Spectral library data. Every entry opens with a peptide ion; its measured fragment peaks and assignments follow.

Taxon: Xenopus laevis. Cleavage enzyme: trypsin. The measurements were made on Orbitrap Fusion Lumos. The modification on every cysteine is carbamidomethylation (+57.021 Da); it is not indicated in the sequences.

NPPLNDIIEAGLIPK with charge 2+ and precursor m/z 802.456
103.554 : 58
107.016 : 50
110.071 : 55
120.081 : 55
124.736 : 62
129.102 : 231 (y1-H2O)
136.076 : 61
147.113 : 106 (y1)
155.755 : 66
161.059 : 74
178.322 : 174
184.108 : 411 (a2)
212.103 : 186 (b2)
226.157 : 145 (y2-H2O)
229.921 : 73
244.165 : 999 (y2)
250.119 : 90
309.160 : 89 (b3)
440.214 : 137 (internal PLND)
519.260 : 113 (b5-NH3)
727.427 : 88 (y7)
742.267 : 99
745.435 : 283 (y14++)
840.517 : 116 (y8)
863.398 : 96
1020.529 : 97
1062.107 : 88
1068.631 : 115 (y10)
1182.653 : 112 (y11)
1183.661 : 114 (y11 isotope)
1322.560 : 93
1392.786 : 181 (y13)
Est. probability: 99%